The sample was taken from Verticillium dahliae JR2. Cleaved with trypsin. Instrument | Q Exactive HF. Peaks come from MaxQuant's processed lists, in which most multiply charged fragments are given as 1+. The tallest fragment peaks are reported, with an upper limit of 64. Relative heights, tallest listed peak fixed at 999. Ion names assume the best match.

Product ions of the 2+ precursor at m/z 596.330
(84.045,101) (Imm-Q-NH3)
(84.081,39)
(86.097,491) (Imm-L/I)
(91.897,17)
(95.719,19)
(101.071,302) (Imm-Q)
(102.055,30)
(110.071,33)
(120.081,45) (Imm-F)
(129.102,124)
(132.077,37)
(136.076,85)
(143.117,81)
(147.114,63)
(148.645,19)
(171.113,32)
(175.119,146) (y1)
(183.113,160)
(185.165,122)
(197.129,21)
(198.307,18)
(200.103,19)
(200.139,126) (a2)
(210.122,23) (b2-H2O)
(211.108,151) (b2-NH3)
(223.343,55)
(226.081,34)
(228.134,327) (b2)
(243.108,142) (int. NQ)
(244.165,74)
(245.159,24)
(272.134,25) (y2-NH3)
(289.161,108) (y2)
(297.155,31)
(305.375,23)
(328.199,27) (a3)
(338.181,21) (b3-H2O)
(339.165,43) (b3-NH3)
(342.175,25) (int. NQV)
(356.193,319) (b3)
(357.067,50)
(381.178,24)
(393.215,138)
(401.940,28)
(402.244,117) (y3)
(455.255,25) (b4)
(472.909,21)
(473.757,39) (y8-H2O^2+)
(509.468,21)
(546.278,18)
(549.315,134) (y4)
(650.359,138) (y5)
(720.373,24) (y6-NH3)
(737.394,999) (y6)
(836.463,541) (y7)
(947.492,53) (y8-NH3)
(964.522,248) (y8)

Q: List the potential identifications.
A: LNQVSTFINR
Certainty: 0.99
Lower-ranked matches: none found

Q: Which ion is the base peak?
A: The peak at m/z 737.394 is the ion y6, which here means the last 6 residues (STFINR), charge 1+.

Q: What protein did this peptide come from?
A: Cytochrome c oxidase subunit 2 (cox2, Q0QJP0), residues 201 to 210.

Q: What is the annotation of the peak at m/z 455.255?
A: m/z 455.255 represents b4, namely the first 4 residues (LNQV), charge 1+.

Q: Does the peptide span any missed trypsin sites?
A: Count: 0.